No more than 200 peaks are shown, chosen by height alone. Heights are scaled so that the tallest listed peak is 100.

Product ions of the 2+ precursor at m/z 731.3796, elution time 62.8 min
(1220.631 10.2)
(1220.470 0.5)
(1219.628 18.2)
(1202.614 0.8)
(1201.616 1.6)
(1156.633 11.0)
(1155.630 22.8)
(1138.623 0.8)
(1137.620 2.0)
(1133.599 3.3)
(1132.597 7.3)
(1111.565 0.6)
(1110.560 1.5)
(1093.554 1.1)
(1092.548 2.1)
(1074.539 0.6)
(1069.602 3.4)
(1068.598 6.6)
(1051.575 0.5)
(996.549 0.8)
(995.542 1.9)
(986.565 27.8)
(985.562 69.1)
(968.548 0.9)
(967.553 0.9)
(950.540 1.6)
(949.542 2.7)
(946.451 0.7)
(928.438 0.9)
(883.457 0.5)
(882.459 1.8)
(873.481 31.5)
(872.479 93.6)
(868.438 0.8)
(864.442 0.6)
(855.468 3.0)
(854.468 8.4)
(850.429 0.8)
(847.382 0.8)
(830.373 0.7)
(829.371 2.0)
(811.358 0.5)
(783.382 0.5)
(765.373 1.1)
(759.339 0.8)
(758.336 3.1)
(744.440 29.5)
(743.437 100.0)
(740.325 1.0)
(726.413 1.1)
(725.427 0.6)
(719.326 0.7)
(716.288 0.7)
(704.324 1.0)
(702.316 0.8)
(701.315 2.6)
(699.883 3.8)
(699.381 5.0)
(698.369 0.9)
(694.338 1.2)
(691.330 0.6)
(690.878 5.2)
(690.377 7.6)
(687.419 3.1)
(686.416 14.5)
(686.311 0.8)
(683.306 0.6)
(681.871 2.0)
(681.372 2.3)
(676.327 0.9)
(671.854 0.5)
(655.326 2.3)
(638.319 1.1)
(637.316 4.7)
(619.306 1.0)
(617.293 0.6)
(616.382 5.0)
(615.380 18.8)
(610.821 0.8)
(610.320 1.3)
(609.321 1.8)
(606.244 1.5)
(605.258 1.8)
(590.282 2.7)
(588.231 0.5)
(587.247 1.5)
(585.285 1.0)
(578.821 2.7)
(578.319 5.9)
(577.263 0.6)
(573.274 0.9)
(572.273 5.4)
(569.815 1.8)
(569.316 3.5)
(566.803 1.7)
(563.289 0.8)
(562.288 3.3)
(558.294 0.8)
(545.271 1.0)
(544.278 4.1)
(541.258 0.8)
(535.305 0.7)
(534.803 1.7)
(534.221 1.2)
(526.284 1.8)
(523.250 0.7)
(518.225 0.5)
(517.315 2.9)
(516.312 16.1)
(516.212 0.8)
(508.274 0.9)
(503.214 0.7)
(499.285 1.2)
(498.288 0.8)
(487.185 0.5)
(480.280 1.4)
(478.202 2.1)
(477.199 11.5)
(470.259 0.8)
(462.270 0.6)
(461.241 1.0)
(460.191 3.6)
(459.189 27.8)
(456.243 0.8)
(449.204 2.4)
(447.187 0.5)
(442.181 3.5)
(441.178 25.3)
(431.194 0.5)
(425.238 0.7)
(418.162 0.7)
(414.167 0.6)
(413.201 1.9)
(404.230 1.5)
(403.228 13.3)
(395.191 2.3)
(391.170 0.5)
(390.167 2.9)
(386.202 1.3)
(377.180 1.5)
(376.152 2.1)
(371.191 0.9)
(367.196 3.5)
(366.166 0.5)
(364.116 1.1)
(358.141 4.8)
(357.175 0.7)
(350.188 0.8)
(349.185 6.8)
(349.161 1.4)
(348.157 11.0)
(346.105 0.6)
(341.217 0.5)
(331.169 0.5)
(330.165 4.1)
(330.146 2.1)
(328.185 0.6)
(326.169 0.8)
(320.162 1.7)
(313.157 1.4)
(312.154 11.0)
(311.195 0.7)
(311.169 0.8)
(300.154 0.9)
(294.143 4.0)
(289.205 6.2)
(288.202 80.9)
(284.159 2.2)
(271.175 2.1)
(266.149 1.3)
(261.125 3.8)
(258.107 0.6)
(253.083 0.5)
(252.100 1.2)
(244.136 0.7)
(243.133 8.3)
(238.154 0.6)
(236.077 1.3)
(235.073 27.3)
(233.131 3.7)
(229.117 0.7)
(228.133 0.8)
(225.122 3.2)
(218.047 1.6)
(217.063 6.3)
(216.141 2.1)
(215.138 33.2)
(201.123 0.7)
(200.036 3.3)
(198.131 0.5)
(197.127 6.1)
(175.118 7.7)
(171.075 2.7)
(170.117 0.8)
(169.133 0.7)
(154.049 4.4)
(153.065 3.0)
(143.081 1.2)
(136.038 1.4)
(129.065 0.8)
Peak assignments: 175.118: y1 +R | 288.202: y2 +L | 403.228: y3 +D | 516.312: y4 +L | 615.380: y5 +V | 225.122: b2 +(-17.03)-QL | 312.154: b3 +S | 459.189: b4 +M(+15.99) | 847.382: b8 | 946.451: b9 +V | 271.175: y2-NH3 | 386.202: y3-NH3 | 499.285: y4-NH3 | 985.562: y9-H2O | 1132.597: y10-H2O | 566.803: y10-H2O++ | 1219.628: y11-H2O | 294.143: b3-H2O | 395.191: b4-CH4SO | 441.178: b4-H2O | 716.288: b7-H2O | 783.382: b8-CH4SO | 829.371: b8-H2O | 882.459: b9-CH4SO | 928.438: b9-H2O | 995.542: b10-CH4SO | 1110.560: b11-CH4SO | 197.127: a2 | 284.159: a3 | 431.194: a4 | 699.381: precursor-CH4SO++ | 328.185: int(VLD) | 330.146: int(LSM(+15.99)-H2O) | 348.157: int(LSM(+15.99)) | 449.204: int(LSM(+15.99)T) | 198.131: a2 iso1 | 289.205: y2 iso1 | 313.157: b3 iso1 | 349.161: int(LSM(+15.99)) iso1 | 404.230: y3 iso1 | 442.181: b4-H2O iso1 | 460.191: b4 iso1 | 517.315: y4 iso1 | 616.382: y5 iso1 | 699.883: precursor-CH4SO++ iso1 | 830.373: b8-H2O iso1 | 883.457: b9-CH4SO iso1 | 986.565: y9-H2O iso1 | 996.549: b10-CH4SO iso1 | 1111.565: b11-CH4SO iso1 | 1133.599: y10-H2O iso1 | 1220.631: y11-H2O iso1
Interpretation: (-17.03)-QLSM(+15.99)TSSLVLDLR
Certainty: 55%
Lower-ranked matches: (-17.03)-QLM(+15.99)STSSLVLDLR 20%
The peaks leave doubt about the order of one residue pair.

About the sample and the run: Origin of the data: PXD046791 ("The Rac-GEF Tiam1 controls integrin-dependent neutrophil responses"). Sampled organism(s): Mus musculus. Sample details: material: neutrophils; treatment: fMLP; bait GST-Rac1-G15A; extract: GST-Rac1-G15A pull-down, high-pH reversed-phase fractions. The proteins were cleaved with trypsin. Instrument and fragmentation method: Orbitrap Fusion Lumos, HCD.